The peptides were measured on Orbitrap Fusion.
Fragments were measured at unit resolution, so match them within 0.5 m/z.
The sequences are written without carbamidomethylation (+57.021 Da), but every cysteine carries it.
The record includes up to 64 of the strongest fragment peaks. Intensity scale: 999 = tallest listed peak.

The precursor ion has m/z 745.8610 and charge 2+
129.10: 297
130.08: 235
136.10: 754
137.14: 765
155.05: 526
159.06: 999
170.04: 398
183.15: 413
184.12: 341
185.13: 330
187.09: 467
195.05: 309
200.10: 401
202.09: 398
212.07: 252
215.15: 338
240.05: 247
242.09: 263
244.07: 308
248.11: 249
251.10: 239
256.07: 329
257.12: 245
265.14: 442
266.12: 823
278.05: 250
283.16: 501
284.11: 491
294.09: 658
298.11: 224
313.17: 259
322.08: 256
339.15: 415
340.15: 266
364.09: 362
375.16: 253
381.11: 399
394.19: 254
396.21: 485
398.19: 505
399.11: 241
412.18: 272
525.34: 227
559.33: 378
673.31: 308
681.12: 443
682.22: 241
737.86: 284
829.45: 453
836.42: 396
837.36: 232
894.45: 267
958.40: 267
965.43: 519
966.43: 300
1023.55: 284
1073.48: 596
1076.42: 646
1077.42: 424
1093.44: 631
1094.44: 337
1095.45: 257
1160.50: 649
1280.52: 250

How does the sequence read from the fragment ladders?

From precursor m/z 745.8610 and charge 2+, the neutral mass comes to 1489.707 Da.

From the C-terminus, the y series, with water plus one proton (19.018) as its origin:
y? 155.05: +136.03 = an unread stretch
y? 283.16: +128.11 = K/Q
y? 396.21: +113.05 = L/I
y? 559.33: +163.12 = Y
y? 673.31: +113.98 = N
y? 836.42: +163.11 = Y
y? 965.43: +129.01 = E
y? 1093.44: +128.01 = K/Q
Gap between the last y ion and the whole peptide (MH+): 397.27 = an unread stretch

From a start of one proton (1.007), the b ions read from the N-terminal end:
b2 212.07: +211.06 = perhaps N + P (order unknown)
b3 398.19: +186.12 = W
b? 1095.45: +697.26 = an unread stretch
Step from the last b ion to MH+ less water: 377.25 = an unread stretch

Sequence with mass gaps: <211.06>W(K/Q)EYNYL(K/Q)<136.03>. I and L are not distinguished.

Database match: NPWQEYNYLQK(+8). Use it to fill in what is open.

211.06 = NP (calculated 211.096)
136.03 = K(+8) (calculated 136.109)
Whole peptide: calculated 1489.708 Da, measured 1489.707.

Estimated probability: 99%
Assignments: Imm-W 159.06, y1-18 137.14, Imm-Y 136.10, y8 1093.44, y1 155.05, y7 965.43, b3 398.19, y2 283.16, y3 396.21, y2-18 265.14, b3-17 381.11, y6 836.42, y4 559.33, y8 13C 1094.44, b2-17 195.05, y5 673.31, y7 13C 966.43, b8 1095.45, b2 212.07, y6 13C 837.36